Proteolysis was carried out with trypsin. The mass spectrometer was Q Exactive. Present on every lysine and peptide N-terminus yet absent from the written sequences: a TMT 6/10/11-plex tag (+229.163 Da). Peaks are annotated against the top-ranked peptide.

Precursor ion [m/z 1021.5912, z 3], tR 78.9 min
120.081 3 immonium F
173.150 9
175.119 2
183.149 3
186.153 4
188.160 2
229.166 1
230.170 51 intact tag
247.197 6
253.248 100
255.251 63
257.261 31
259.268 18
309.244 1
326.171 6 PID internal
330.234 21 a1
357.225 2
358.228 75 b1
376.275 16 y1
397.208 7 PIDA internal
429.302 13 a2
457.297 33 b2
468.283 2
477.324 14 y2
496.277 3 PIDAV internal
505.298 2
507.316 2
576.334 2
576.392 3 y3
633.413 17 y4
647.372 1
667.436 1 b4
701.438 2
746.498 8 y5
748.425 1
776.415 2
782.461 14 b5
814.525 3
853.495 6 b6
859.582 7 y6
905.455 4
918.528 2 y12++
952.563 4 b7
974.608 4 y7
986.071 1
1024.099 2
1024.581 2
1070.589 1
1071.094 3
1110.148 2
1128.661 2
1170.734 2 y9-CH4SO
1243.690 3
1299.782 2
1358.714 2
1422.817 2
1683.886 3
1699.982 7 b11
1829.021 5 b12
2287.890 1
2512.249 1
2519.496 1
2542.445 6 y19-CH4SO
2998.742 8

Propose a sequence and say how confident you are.
QVPIDAVFQKDEM[Oxidation]IDIIGVTK (99%)

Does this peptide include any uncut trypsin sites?
1 (after K10).

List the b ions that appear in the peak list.
b1, b2, b4, b5, b6, b7, b11 and b12.

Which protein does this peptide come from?
60S ribosomal protein L3 (KIW84_065169, A0A9D4WFY5, Pisum sativum), residues 205 to 225.